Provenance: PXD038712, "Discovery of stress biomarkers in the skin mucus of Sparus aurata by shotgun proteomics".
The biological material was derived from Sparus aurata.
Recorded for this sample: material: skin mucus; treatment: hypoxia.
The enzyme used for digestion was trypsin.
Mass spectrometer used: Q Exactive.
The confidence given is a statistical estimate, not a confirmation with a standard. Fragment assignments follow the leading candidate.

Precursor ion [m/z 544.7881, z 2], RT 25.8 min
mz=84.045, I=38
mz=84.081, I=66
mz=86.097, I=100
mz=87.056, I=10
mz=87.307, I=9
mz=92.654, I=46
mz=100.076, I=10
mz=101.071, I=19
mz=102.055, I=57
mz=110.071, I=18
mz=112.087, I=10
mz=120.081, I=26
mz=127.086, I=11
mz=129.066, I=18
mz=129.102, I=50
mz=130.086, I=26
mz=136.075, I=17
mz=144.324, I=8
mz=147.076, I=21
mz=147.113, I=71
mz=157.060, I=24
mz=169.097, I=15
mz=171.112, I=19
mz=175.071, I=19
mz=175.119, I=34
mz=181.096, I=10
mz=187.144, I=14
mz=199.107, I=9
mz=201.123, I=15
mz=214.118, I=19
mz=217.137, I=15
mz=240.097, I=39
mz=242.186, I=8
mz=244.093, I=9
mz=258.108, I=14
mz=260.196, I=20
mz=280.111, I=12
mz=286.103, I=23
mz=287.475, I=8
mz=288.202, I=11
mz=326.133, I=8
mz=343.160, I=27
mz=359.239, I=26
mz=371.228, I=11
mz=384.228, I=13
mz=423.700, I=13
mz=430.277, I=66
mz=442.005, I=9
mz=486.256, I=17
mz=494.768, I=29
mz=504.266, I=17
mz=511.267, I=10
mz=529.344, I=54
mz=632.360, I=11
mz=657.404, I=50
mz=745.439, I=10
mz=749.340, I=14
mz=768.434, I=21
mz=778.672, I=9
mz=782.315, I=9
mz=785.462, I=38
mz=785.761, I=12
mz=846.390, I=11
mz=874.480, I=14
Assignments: y1 +R (175.119); y2 +L (288.202); y3 +A (359.239); y4 +A (430.277); y5 +V (529.344); y6 +Q (657.404); y7 +Q (785.462); b2 +SS (175.071); y7-NH3 (768.434); b2-H2O (157.060); b3-H2O (286.103); a2 (147.076); immonium E-H2O (84.045); immonium L/I (86.097); immonium Q (101.071); immonium E (102.055); immonium R-NH3 (112.087)
Proposed peptide: SSEQQVAALR
Chance of being right: 99%
Modifications: none
Formula: C44H77N15O17
Backbone bonds with an ion: 8 of 9
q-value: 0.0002
Source protein: Translocated promoter region, nuclear basket protein (TPR, A0A671VJL2)
Taxon: Sparus aurata
Neutral mass: 1087.562 Da
Residues the ladder does not order: none